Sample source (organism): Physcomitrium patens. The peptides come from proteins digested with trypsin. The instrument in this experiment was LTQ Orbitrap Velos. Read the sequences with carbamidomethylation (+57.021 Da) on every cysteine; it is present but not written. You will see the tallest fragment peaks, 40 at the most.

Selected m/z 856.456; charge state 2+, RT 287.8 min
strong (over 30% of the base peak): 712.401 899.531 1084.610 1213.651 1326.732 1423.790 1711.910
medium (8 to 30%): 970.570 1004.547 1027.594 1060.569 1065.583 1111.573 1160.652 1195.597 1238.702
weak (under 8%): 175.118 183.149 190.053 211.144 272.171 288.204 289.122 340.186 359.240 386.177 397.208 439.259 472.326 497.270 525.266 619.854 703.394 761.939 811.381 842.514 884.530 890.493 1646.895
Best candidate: [Acetyl]-M[Oxidation]VPLEGGAGEQLLAIR (confidence 0.99)
Formula: C74H126N20O24S; Explained intensity: 82%; Backbone bonds with an ion: 13 of 15; Residues whose order the peaks leave open: E10-L12
Assigned peaks:
175.12  y1
288.20  y2
359.24  y3
472.33  y4
842.51  y7
899.53  y8
970.57  y9
1027.59  y10
1084.61  y11
1213.65  y12
1326.73  y13
1423.79  y14
712.40  y14^2+
761.94  y15^2+
190.05  b1
289.12  b2
386.18  b3
703.39  y14-18^2+
1711.91  prec
183.15  int. PL-28
211.14  int. PL
340.19  int. PLE
397.21  int. PLEG
439.26  int. VPLE
525.27  int. PLEGGA